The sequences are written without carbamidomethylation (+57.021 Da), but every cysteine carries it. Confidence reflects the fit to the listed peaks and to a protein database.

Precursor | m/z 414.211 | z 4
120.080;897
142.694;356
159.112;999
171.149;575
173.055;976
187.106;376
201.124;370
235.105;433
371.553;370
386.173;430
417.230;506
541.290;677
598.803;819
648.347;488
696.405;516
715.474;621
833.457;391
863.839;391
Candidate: DGSVVDFTHVLEHAK (high, 90%)
Calculated mass: 1652.8158 Da | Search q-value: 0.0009 | Order taken from the database: D1-G2, S3-V4, F7-T8, V10-K15
What each peak is: immonium F (120.080), int. SV-CO (159.112), b2 (173.055), int. SV (187.106), y2-NH3 (201.124), y7^2+ (417.230), y9^2+ (541.290), y10^2+ (598.803), y11^2+ (648.347), y6 (696.405), y7 (833.457)

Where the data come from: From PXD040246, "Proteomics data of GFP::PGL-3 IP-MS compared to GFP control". The sample material stems from Caenorhabditis elegans. The peptides result from digestion with trypsin. The peptide ions were fragmented by HCD; the mass spectrometer was Orbitrap Exploris 480.